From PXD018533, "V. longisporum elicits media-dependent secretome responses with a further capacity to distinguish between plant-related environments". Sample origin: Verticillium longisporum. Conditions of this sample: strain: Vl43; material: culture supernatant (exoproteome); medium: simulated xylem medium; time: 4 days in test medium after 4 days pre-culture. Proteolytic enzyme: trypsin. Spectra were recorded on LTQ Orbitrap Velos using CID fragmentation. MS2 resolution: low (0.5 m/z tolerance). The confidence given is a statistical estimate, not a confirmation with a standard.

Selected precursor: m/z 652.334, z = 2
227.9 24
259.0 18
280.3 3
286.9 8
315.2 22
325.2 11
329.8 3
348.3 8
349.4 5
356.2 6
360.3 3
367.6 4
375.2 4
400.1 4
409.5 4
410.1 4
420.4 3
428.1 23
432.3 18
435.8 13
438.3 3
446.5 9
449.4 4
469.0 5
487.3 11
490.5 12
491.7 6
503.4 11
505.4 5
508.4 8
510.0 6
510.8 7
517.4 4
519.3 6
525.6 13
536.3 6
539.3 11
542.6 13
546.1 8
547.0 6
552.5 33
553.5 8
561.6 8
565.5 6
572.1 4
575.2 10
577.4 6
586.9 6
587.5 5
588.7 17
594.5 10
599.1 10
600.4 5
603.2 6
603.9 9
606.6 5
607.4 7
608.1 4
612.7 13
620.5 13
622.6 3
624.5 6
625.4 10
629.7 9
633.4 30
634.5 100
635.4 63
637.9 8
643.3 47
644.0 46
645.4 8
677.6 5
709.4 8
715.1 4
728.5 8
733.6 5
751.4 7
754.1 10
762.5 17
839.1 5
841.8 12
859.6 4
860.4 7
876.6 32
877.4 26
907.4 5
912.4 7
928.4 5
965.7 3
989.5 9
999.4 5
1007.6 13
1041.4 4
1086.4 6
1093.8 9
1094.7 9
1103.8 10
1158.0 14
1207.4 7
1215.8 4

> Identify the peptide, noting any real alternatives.
VTNLNDSGAGSLR
Match confidence: near certain, 99%

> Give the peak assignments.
{"315.2": "b3", "375.2": "y3", "428.1": "b4", "432.3": "y4", "503.4": "y5", "552.5": "y11 2+", "643.3": "parent-H2O 2+", "762.5": "y8", "876.6": "y9", "912.4": "b10-NH3", "989.5": "y10", "1103.8": "y11"}

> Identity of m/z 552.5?
For m/z 552.5, the assignment is y11 2+: the last 11 residues (NLNDSGAGSLR), charge 2+.

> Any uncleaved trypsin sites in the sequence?
The peptide contains none.